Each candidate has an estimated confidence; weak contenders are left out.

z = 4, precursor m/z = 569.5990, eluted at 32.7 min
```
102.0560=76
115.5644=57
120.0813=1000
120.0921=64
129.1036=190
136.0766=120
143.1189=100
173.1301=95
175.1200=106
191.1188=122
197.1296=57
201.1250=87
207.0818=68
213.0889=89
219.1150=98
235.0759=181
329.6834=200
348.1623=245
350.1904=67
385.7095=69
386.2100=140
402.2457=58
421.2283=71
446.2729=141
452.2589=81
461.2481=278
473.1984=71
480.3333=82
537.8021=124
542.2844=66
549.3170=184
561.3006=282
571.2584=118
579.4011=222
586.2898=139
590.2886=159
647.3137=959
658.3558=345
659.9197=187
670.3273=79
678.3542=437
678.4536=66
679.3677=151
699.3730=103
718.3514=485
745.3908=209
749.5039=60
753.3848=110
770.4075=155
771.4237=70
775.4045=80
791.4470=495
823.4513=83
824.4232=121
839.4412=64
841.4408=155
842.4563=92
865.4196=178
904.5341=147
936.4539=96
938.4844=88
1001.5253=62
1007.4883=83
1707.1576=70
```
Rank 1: RLPLVVALNKVDVLSPDTVAR
ID confidence: firm
Could also be: nothing close
Modifications: none; Molecular formula: C102H179N29O29; Calculated mass: 2274.3424 Da; Error: +10.8 ppm; Intensity explained: 20%; Bonds covered: 9 of 20; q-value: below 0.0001; Protein: Small GTP-binding protein (DEACI_0837, A0A8S0Y209); Position in protein: 184-204; Measured neutral mass: 2274.367 Da
Peaks accounted for:
175.1200: y1
446.2729: y4
561.3006: y5
658.3558: y6
329.6834: y6^2+
745.3908: y7
480.3333: b4
579.4011: b5
749.5039: b7
659.9197: b12^2+
841.4408: y8-NH3
421.2283: y8-NH3^2+
Likely interfering peptide: TEQNLLAAFAGESQAR, 3+, precursor 569.29. Ions: y4 461.2481, b4 473.1984, b5 586.2898, y5 590.2886, y6 647.3137, b6 699.3730, y7 718.3514, b7 770.4075, y8 865.4196, y9 936.4539

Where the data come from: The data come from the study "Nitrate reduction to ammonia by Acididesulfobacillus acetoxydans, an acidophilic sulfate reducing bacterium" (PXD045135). Organism: Acididesulfobacillus acetoxydans. Recorded for this sample: strain: DSM 29876; material: cells; medium: anoxic basal medium with glycerol and yeast extract; time: mid-exponential phase; treatment: nitrate as electron acceptor (20 mM nitrate). The proteins underwent trypsin digestion. Note that the data were acquired on Orbitrap Exploris 480 with HCD fragmentation.